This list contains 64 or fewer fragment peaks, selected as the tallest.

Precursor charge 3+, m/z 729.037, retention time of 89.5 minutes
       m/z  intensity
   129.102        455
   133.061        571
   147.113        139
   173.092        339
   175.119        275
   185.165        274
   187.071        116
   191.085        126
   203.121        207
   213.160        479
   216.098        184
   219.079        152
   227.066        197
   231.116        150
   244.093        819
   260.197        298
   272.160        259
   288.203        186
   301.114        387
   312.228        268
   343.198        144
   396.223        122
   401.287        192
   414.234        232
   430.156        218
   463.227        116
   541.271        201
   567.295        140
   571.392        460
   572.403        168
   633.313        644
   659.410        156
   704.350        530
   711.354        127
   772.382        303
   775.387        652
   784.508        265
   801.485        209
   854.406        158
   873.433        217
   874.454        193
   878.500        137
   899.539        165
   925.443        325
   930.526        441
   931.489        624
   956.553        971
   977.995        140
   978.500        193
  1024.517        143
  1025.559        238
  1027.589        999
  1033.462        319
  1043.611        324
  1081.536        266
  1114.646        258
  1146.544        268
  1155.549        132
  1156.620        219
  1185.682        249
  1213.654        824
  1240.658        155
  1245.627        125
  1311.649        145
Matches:
- VMPPC[Carbamidomethyl]LVTGEAVGVAAGQIC[Carbamidomethyl]R (probable)
Modifications: carbamidomethylation on C5 and carbamidomethylation on C20
Chemical formula: C92H157N27O28S3
Calculated mass: 2184.0854 Da
Intensity explained: 17%
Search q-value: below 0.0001
Precursor neutral mass: 2184.089 Da
Fragment assignments: y1 (175.119) | a2 (203.121) | b2 (231.116) | y5 (633.313) | y6 (704.350) | y7 (775.387) | y8 (874.454) | y19(2+) (977.995) | y19(2+)+i (978.500) | b11 (1155.549) | b13 (1311.649)
Probably co-isolated: TAVAAIEAAGGSVVKL (2+), giving b2 (173.092) | y2 (260.197) | b3 (272.160) | b4 (343.198) | b5 (414.234) | y7 (659.410) | y9 (801.485) | y10 (930.526) | y11 (1043.611) | y12 (1114.646) | y13 (1185.682)

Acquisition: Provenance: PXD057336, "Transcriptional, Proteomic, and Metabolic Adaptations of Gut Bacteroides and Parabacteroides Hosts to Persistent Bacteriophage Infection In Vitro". Digested with trypsin. Acquisition: HCD on Orbitrap Exploris 480.